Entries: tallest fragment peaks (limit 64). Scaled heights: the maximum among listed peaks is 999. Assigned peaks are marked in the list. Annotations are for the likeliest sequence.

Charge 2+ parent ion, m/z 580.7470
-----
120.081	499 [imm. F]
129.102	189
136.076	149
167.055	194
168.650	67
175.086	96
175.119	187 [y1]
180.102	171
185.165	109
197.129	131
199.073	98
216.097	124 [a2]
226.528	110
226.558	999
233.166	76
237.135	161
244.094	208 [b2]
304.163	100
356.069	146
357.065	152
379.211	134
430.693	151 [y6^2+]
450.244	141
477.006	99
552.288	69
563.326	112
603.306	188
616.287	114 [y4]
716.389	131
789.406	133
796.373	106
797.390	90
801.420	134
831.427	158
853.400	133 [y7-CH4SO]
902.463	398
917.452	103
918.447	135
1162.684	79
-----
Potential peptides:
1) NEGPM(ox)FM(ox)FR [confident]
Chemical formula: C50H73N13O15S2; Calculated monoisotopic mass: 1159.4791 Da; Precursor mass error: +0.3 ppm; Intensity explained: 22%; Backbone bonds with an ion: 4 of 8; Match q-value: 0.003; Precursor neutral mass: 1159.479 Da; Stretches of unproven order: N1-E2, P4-M5, F6-F8

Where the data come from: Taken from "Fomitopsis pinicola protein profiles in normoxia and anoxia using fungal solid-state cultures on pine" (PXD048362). Species: Fomitopsis pinicola. Cleavage enzyme: trypsin. Analysis was carried out on Orbitrap Exploris 480.